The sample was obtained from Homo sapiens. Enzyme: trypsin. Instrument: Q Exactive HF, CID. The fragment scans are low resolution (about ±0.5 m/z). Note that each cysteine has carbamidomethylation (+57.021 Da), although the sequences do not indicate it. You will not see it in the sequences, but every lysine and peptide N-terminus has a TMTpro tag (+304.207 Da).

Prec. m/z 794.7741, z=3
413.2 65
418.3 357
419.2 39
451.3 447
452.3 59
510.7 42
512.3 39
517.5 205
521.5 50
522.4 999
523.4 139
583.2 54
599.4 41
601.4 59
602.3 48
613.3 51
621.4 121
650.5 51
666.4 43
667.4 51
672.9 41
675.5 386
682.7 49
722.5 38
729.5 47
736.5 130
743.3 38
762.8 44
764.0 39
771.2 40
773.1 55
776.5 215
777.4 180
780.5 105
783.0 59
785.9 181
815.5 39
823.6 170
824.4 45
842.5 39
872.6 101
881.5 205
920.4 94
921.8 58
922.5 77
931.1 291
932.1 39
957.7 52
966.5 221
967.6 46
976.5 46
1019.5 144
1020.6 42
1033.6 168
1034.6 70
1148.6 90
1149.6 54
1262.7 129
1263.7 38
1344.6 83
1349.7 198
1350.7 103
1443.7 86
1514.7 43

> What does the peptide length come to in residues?
It contains 16 residues.

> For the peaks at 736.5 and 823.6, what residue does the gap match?
The difference is 87.1, which corresponds to serine (S), residue mass 87.0.

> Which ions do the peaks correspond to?
451.3: y1 | 522.4: y2 | 621.4: y3 | 736.5: y4 | 823.6: y5 | 1033.6: y7 | 517.5: y7++ | 418.3: b1 | 920.4: b5 | 1019.5: b6 | 1148.6: b7 | 1262.7: b8 | 1349.7: b9 | 675.5: b9++ | 780.5: b11++ | 881.5: b13++ | 931.1: b14++ | 966.5: b15++ | 666.4: b9-H2O++ | 872.6: b13-H2O++ | 957.7: b15-H2O++ | 419.2: b1 13C | 452.3: y1 13C | 523.4: y2 13C | 824.4: y5 13C | 1020.6: b6 13C | 1034.6: y7 13C | 1149.6: b7 13C | 1263.7: b8 13C | 1350.7: b9 13C

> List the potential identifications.
IPEFEVENSPLSDVAK - 99%

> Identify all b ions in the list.
b1, b5, b6, b7, b8, b9, b11, b13, b14 and b15.